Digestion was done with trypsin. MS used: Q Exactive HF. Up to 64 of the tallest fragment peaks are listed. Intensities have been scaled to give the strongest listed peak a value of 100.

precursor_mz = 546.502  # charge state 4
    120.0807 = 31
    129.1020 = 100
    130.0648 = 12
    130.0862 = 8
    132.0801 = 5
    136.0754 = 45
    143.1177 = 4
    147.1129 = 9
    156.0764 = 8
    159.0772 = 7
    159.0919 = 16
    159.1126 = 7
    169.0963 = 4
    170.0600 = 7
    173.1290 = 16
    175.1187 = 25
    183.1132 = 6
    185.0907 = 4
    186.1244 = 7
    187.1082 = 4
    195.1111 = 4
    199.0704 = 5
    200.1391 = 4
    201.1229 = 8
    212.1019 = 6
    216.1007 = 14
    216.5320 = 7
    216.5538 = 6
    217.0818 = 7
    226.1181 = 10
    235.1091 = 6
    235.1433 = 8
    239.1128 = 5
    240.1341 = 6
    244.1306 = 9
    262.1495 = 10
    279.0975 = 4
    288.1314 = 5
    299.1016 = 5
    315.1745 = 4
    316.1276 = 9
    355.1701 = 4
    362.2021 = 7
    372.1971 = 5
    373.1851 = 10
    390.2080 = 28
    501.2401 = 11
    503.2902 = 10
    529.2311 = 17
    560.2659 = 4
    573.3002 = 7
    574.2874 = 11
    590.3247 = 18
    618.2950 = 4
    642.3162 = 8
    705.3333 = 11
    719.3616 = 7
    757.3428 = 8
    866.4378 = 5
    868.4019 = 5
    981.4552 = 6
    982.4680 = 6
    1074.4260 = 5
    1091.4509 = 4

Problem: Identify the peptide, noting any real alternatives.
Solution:
1) ADRGELDSDDKDFESLQSR - 0.99

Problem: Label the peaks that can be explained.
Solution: {"y1": 175.1187, "y2": 262.1495, "y3": 390.2080, "y4": 503.2902, "y5": 590.3247, "y6": 719.3616, "y7": 866.4378, "y8": 981.4552, "b5": 529.2311, "b6": 642.3162, "b7": 757.3428, "b10": 1074.4260, "y3-H2O": 372.1971, "y3-NH3": 373.1851, "y5-NH3": 573.3002, "a2": 159.0772, "a3": 315.1745, "a5": 501.2401, "imm F": 120.0807}

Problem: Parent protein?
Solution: Uncharacterized protein (ALT_3523, A0AAN4T9V8, Aspergillus lentulus), residues 82 to 100 (shared; other genes: 1).

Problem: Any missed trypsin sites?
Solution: Cleavage was missed after R3 and K11, for a total of 2.

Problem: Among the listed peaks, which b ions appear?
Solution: b5, b6, b7 and b10.